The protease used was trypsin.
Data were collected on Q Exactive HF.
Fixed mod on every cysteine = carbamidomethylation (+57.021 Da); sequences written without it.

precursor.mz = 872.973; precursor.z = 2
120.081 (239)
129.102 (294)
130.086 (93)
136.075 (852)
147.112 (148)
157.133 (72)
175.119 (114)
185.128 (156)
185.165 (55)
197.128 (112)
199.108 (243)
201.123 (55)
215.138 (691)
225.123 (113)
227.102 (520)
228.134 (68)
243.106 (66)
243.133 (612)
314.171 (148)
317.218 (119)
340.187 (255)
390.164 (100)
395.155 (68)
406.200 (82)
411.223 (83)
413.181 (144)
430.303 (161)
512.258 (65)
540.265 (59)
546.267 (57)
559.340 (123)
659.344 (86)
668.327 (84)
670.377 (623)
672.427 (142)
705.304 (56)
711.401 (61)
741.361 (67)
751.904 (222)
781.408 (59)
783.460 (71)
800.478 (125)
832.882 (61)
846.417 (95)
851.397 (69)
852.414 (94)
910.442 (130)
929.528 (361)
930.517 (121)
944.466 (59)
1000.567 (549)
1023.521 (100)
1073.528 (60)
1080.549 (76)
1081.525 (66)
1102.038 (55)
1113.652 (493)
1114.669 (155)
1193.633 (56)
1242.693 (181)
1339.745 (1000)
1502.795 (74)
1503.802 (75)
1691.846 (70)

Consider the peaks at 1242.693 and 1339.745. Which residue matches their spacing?
The gap amounts to 97.052; the matching residue is proline (P) at residue mass 97.053.

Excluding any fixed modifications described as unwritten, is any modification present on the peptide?
Modifications to report: none.

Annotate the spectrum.
147.112 = y1 +K, 317.218 = y3 +GI, 430.303 = y4 +L, 559.340 = y5 +E, 672.427 = y6 +L, 800.478 = y7 +Q, 929.528 = y8 +E, 1000.567 = y9 +A, 1113.652 = y10 +L, 1242.693 = y11 +E, 1339.745 = y12 +P, 670.377 = y12++, 1502.795 = y13 +Y, 751.904 = y13++, 243.133 = b2 +EI, 406.200 = b3 +Y, 129.102 = y1-H2O, 130.086 = y1-NH3, 783.460 = y7-NH3, 225.123 = b2-H2O, 215.138 = a2, 157.133 = int. LA-CO, 185.128 = int. LA, 199.108 = int. PE-CO, 227.102 = int. PE, 314.171 = int. ELA, 340.187 = int. PEL, 390.164 = int. YPE, 411.223 = int. PELA, 540.265 = int. PELAE, 668.327 = int. PELAEQ, 136.075 = immonium Y, 1503.802 = y13 isotope

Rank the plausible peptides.
EIYPELAEQLELGIK - 0.99

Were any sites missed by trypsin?
No, none.

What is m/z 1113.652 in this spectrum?
Identity of m/z 1113.652: y10 - the last 10 residues (LAEQLELGIK), charge 1+.

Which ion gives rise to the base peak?
The ion observed at m/z 1339.745 is y12. It represents the last 12 residues (PELAEQLELGIK), charge 1+.

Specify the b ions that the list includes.
b2 and b3.